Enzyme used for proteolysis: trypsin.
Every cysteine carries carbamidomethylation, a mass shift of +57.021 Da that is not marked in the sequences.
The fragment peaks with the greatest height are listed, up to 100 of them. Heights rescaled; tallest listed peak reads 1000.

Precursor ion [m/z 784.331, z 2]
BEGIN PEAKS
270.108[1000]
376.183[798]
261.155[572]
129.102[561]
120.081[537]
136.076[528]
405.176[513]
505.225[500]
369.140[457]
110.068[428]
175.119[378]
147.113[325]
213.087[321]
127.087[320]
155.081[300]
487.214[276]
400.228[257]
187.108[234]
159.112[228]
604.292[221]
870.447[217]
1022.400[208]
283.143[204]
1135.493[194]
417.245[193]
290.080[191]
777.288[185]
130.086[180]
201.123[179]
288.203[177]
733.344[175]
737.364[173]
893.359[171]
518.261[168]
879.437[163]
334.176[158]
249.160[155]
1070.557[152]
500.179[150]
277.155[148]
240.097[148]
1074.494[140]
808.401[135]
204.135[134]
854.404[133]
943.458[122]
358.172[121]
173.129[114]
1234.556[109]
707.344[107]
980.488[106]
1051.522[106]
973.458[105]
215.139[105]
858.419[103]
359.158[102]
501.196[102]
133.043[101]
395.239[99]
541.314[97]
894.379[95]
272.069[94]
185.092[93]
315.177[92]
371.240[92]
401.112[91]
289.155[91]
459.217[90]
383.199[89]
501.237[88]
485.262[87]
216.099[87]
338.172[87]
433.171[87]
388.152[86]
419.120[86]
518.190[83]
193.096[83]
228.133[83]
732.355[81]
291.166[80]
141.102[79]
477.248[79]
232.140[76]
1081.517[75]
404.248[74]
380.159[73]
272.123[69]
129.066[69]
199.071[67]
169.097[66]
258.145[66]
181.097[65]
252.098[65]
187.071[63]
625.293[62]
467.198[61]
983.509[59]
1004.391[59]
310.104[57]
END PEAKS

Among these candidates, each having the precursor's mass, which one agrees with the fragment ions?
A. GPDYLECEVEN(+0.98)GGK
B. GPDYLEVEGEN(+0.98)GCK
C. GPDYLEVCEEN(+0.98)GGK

(A)

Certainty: 0.99
Labelled peaks: 270.108 b3 | 376.183 y4 | 261.155 y3 | 129.102 y1-H2O | 136.076 Y immonium | 405.176 a4 | 505.225 y5 | 147.113 y1 | 127.087 a2 | 155.081 b2 | 487.214 y5-H2O | 187.108 y2-NH3 | 604.292 y6 | 1022.400 y9 | 1135.493 y10 | 130.086 y1-NH3 | 733.344 y7 | 893.359 y8 | 204.135 y2 | 358.172 y4-H2O | 359.158 y4-NH3 | 133.043 C(cam) immonium | 401.112 int. ECE-H2O | 433.171 b4 | 419.120 int. ECE | 518.190 int. ECEV | 252.098 b3-H2O | 1004.391 y9-H2O